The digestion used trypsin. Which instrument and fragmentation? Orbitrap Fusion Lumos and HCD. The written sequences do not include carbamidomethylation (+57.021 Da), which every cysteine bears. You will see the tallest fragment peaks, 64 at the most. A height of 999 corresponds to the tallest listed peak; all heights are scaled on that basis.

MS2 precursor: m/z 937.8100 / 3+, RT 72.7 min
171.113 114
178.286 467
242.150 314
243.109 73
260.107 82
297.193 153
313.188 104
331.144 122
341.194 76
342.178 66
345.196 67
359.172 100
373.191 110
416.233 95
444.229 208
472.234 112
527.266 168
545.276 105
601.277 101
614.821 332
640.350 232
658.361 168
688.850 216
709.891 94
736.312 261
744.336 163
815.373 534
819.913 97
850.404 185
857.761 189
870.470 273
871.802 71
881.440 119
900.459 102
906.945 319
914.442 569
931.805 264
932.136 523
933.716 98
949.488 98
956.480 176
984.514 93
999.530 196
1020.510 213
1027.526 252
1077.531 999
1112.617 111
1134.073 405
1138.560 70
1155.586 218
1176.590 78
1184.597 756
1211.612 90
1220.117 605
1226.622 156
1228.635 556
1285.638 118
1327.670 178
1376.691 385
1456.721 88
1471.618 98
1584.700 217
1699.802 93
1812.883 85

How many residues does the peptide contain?
It has 26 residues.

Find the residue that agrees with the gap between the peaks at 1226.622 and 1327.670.
The gap amounts to 101.048; the matching residue is threonine (T) at residue mass 101.048.

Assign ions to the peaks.
y3+ 341.194
y4+ 472.234
y5+ 601.277
y6+ 744.336
y7+ 815.373
y8+ 914.442
y9+ 1027.526
y10+ 1155.586
y11+ 1226.622
y12+ 1327.670
y13+ 1456.721
y15+ 1699.802
y15++ 850.404
y16+ 1812.883
y16++ 906.945
y17++ 956.480
y18++ 1020.510
y19++ 1077.531
y20++ 1134.073
y21++ 1184.597
y22++ 1220.117
y23++ 1285.638
b2+ 171.113
b3+ 242.150
b4+ 373.191
b5+ 444.229
b6+ 545.276
b7+ 658.361
b9+ 900.459
b10+ 999.530
b11+ 1112.617
y10-NH3+ 1138.560
y22-NH3++ 1211.612
b6-H2O+ 527.266
b7-H2O+ 640.350
a4+ 345.196
a5+ 416.233
precursor-H2O+++ 931.805
precursor-NH3+++ 932.136
internal-NQ 243.109
internal-GAM 260.107
internal-AQL 313.188
internal-GAMA 331.144
internal-NQV 342.178

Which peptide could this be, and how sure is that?
LGAMATINQVIDQETAQLVAE[Methyl]EMGHK (0.85)

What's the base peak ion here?
The signal at m/z 1077.531 is annotated y19++: the last 19 residues (NQVIDQETAQLVAEEMGHK), charge 2+.

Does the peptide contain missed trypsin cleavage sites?
Missed sites: 0.

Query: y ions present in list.
y3, y4, y5, y6, y7, y8, y9, y10, y11, y12, y13, y15, y16, y17, y18, y19, y20, y21, y22 and y23.